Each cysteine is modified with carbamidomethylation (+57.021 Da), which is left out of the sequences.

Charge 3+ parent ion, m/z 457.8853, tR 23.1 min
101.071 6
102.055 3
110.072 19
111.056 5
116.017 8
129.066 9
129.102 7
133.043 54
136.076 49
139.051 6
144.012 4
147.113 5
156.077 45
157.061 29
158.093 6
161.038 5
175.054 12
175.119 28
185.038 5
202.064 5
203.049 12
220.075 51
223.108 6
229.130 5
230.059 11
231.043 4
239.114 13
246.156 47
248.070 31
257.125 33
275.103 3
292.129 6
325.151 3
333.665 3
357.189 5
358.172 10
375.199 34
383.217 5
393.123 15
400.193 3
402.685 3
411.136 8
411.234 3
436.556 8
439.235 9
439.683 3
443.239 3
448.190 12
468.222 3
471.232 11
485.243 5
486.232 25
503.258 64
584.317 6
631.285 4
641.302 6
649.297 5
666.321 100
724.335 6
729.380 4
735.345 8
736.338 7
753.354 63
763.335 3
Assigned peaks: 101.071 (Imm-Q); 102.055 (Imm-E); 110.072 (Imm-H); 158.093 (y1-NH3); 175.119 (y1); 229.130 (y2-NH3); 246.156 (y2); 383.217 (y3); 400.193 (b3); 436.556 (precursor-CH4SO 3+); 443.239 (a4); 471.232 (b4); 584.317 (b5); 641.302 (y5); 724.335 (y6-CH4SO)
Suggested sequence: RDQALM(ox)EEHAR - very likely, 90%
Mods: oxidation on M6; Calculated mass: 1370.6361 Da; Error: -1.5 ppm; Intensity explained: 17%; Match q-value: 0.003; Protein: Alpha-actinin-1 (ACTN1, P05094); Position in protein: 615-625; Taxon: Gallus gallus

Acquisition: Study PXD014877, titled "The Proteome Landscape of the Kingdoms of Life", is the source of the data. Experimental condition: organism: Gallus gallus; fraction: high-pH fraction 7. Enzymatic digestion was performed using trypsin. Instrument: Q Exactive (fragmentation by HCD).